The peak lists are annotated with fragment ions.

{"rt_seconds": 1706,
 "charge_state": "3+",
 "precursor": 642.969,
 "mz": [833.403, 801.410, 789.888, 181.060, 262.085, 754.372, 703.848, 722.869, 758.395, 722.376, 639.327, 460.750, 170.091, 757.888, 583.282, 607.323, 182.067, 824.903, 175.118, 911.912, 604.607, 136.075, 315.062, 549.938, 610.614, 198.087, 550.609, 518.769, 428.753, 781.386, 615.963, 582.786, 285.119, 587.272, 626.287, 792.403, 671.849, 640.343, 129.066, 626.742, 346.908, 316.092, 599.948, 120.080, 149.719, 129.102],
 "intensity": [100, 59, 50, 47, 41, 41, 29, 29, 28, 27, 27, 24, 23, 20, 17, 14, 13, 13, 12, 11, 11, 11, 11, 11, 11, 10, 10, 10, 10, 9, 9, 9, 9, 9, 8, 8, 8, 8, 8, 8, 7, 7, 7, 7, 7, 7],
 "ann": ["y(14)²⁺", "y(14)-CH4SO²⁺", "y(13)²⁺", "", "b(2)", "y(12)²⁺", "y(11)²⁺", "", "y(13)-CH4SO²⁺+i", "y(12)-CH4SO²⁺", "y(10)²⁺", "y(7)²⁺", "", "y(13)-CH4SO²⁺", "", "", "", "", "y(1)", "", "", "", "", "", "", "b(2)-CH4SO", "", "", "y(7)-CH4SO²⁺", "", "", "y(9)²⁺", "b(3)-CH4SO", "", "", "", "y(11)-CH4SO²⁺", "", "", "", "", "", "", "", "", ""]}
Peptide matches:
- NM[+15.9949]SATEIEDM[+15.9949]ETVLRR (99%)
Formula: C76H131N23O31S2

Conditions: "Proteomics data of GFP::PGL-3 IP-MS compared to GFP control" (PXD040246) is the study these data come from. Origin (species): Caenorhabditis elegans. Sample details: material: embryos; treatment: heat stress (26 °C); extract: GFP-Trap immunoprecipitation. Digest: trypsin. MS/MS on Orbitrap Exploris 480, fragmentation by HCD.